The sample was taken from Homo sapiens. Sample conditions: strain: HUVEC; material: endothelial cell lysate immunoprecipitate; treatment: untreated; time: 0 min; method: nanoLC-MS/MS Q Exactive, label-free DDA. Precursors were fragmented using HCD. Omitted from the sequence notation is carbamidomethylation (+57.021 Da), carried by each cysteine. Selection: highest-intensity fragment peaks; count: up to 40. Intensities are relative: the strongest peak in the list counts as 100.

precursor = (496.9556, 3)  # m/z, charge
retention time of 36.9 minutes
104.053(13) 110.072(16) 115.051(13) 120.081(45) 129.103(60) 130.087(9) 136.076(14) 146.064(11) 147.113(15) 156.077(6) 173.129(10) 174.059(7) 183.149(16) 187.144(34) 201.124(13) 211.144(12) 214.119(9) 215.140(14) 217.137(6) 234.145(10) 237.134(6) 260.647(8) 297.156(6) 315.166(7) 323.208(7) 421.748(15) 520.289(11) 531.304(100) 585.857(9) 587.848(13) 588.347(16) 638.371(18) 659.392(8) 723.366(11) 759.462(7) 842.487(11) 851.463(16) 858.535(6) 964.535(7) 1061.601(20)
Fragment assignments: 147.113 is y1 +K; 234.145 is y2 +S; 723.366 is y6; 851.463 is y7 +K; 1061.601 is y9 +PL; 531.304 is y9²⁺; 587.848 is y10²⁺ +L; 638.371 is y11²⁺ +T; 115.051 is b2 +GG; 214.119 is b3 +V; 315.166 is b4 +T; 129.103 is y1-H2O; 130.087 is y1-NH3; 297.156 is b4-H2O; 173.129 is int. VT-CO; 183.149 is int. LP-CO; 187.144 is int. TL-CO; 201.124 is int. VT; 211.144 is int. LP; 215.140 is int. TL; 120.081 is imm(F); 588.347 is y10²⁺ 13C
Top candidate: GGVTLPLKDFNLSK (prob. 99%)
PTMs: none | Elemental formula: C68H113N17O20 | Monoisotopic mass: 1487.8348 Da | Matched intensity: 73% | Bonds covered: 8 of 13 | Protein match: Phosphatidylinositol 4-phosphate 3-kinase C2 domain-containing subunit alpha (PIK3C2A, O00443) | Protein positions: 1659-1672 | Species: Homo sapiens